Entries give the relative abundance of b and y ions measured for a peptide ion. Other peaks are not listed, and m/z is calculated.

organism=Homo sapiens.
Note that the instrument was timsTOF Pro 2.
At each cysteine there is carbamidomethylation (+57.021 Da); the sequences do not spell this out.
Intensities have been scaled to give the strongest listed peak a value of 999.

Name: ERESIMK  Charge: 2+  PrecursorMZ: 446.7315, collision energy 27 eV
```text
278.153  409 [y2]
286.151  81 [b2]
391.237  222 [y3]
415.194  101 [b3]
478.269  174 [y4]
502.226  797 [b4]
607.312  218 [y5]
615.310  999 [b5]
746.350  999 [b6]
```

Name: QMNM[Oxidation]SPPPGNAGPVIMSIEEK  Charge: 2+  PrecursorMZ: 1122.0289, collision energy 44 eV
```text
374.149  238 [b3]
405.198  511 [y3]
518.282  464 [y4]
521.185  428 [b4]
605.314  250 [y5]
608.217  999 [b5]
736.355  321 [y6]
956.396  464 [b9]
1141.476  321 [b11]
```

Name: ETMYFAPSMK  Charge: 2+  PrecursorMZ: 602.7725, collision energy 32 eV
```text
231.098  83 [b2]
278.153  197 [y2]
362.138  123 [b3]
365.185  143 [y3]
462.238  999 [y4]
525.201  166 [b4]
533.275  382 [y5]
680.344  400 [y6]
843.407  225 [y7]
974.447  134 [y8]
```

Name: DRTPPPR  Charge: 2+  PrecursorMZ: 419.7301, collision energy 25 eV
```text
272.172  653 [y2]
369.224  146 [y3]
373.183  133 [b3]
466.277  999 [y4]
567.325  586 [y5]
664.341  639 [b6]
```